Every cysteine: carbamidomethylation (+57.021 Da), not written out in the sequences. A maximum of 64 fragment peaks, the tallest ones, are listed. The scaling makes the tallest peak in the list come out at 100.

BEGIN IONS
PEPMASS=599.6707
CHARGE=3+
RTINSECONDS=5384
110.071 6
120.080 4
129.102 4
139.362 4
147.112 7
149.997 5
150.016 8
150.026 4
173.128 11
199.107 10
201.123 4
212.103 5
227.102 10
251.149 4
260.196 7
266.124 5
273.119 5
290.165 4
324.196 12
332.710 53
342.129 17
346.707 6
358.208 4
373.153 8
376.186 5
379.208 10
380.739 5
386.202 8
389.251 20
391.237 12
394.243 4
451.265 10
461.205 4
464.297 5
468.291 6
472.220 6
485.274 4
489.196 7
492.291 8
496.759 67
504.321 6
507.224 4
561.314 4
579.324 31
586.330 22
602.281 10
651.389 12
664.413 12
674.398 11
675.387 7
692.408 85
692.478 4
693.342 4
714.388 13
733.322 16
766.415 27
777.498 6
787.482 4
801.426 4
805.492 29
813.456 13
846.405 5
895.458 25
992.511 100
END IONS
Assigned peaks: 147.112 (y1); 260.196 (y2); 391.237 (y3); 504.321 (y4); 651.389 (y5); 766.415 (y6); 895.458 (y7); 992.511 (y8); 496.759 (y8²⁺); 201.123 (b2); 451.265 (b4); 579.324 (b5); 290.165 (b5²⁺); 692.408 (b6); 346.707 (b6²⁺); 805.492 (b7); 129.102 (y1-H2O); 561.314 (b5-H2O); 674.398 (b6-H2O); 675.387 (b6-NH3); 787.482 (b7-H2O); 394.243 (b7-H2O²⁺); 173.128 (a2); 664.413 (a6); 777.498 (a7); 199.107 (int PE-CO); 227.102 (int PE); 251.149 (int LH); 266.124 (int HQ); 342.129 (int PED); 376.186 (int DFL); 379.208 (int LHQ); 489.196 (int PEDF); 492.291 (int LLHQ); 507.224 (int DFLM); 602.281 (int PEDFL); 733.322 (int PEDFLM); 110.071 (immonium H); 120.080 (immonium F)
Best candidate: SLLHQLLPEDFLMLK
Assignment confidence: confident, 99%
Modifications: none
Theoretical neutral mass: 1795.9906 Da
Mass error: -0.2 ppm
Share of listed intensity explained: 73%
Source protein: NFX1-type zinc finger-containing protein 1 (ZNFX1, Q9P2E3)
Taxon: Homo sapiens

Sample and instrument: Taxon: Homo sapiens. Sample conditions: strain: U2OS; material: cells; genotype: overexpression of TMEM55B-GFP; extract: GFP immunoprecipitation, gel bands. The protease used was trypsin. The instrument was Orbitrap Fusion Lumos, and the fragmentation method was HCD.